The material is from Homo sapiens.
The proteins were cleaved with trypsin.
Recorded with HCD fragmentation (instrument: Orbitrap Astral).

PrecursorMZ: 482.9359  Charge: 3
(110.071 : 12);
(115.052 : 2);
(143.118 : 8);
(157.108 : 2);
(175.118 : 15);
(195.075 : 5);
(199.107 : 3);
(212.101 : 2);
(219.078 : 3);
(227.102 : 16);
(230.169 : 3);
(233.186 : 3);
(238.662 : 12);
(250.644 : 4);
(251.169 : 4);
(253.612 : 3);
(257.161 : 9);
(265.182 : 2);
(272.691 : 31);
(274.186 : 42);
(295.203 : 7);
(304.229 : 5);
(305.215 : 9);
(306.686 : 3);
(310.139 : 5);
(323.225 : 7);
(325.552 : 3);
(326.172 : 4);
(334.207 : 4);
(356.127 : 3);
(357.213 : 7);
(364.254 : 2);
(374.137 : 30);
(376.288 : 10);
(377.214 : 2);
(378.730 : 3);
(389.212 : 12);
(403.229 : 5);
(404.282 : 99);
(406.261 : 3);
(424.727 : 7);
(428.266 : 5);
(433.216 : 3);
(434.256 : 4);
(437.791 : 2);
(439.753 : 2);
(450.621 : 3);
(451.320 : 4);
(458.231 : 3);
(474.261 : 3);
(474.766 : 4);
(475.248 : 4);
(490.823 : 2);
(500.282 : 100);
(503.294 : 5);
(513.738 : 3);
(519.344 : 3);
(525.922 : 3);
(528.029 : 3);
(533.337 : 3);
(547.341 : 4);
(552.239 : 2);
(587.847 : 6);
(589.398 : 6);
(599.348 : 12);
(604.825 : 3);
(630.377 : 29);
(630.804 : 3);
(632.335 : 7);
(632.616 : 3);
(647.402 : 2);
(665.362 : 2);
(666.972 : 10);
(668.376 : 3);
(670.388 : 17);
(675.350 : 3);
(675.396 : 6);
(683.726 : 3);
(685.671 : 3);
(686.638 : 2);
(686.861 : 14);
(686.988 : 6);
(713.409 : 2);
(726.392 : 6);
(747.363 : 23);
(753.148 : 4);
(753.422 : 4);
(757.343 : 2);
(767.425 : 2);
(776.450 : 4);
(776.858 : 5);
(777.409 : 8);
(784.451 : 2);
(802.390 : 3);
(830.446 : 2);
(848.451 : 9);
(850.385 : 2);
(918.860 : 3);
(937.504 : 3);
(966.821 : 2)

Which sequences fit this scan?
1) (tmtpro)-VPEM(ox)AVPEVR: firm

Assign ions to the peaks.
- y1-H2O, 157.108
- y1, 175.118
- int. PE-CO, 199.107
- int. M(ox)A, 219.078
- int. PE, 227.102
- y4++, 250.644
- y2-NH3, 257.161
- y2, 274.186
- cleaved tag, 305.215
- int. VPE, 326.172
- int. PEM(ox)-H2O, 356.127
- int. PEM(ox), 374.137
- a1, 376.288
- y3, 403.229
- b1, 404.282
- y4, 500.282
- y5, 599.348
- b3, 630.377
- y6, 670.388
- b4-CH4SO, 713.409
- y7-CH4SO, 753.422
- b4, 777.409
- b5-CH4SO, 784.451
- b5-H2O, 830.446
- b5, 848.451

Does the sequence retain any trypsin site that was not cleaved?
No, none.

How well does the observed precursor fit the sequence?
theoretical_mz=482.9364; error=-1.0 ppm.